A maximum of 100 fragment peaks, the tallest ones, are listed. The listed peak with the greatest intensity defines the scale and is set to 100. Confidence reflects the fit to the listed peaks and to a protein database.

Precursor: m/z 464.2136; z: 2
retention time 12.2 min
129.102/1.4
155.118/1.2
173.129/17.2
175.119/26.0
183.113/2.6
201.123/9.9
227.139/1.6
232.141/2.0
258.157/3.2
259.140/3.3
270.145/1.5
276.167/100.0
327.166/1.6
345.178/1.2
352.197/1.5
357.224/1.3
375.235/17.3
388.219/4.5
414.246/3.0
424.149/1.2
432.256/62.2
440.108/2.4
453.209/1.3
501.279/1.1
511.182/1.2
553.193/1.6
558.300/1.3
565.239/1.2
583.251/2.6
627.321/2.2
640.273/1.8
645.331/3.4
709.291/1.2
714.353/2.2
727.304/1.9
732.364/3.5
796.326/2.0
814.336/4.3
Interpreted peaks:
175.119: y1 +R
276.167: y2 +T
375.235: y3 +V
432.256: y4 +G
583.251: y5 +C[+47.9847]
640.273: y6 +G
727.304: y7 +S
814.336: y8 +S
201.123: b2 +IS
345.178: b4 +SG
553.193: b6 +C[+47.9847]G
258.157: y2-H2O
259.140: y2-NH3
357.224: y3-H2O
414.246: y4-H2O
565.239: y5-H2O
709.291: y7-H2O
796.326: y8-H2O
183.113: b2-H2O
270.145: b3-H2O
327.166: b4-H2O
173.129: a2
Best match: ISSGC[+47.9847]GVTR, 90%
Modifications: trioxidation on C5
Elemental formula: C34H62N12O16S
Calculated monoisotopic mass: 926.4127 Da
Intensity explained: 89%
Bond coverage: 8 of 8
Neutral mass: 926.413 Da
Order taken from the database: none

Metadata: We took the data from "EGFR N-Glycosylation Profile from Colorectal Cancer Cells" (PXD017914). The sample originates from Homo sapiens. Recorded for this sample: material: EGFR immunoprecipitate from colorectal cancer cells (in-gel digest); extract: EGFR immunoprecipitation, ~170 kDa gel band. Peptides were produced with trypsin as the protease. Fragmentation by HCD; spectra measured on Orbitrap Fusion.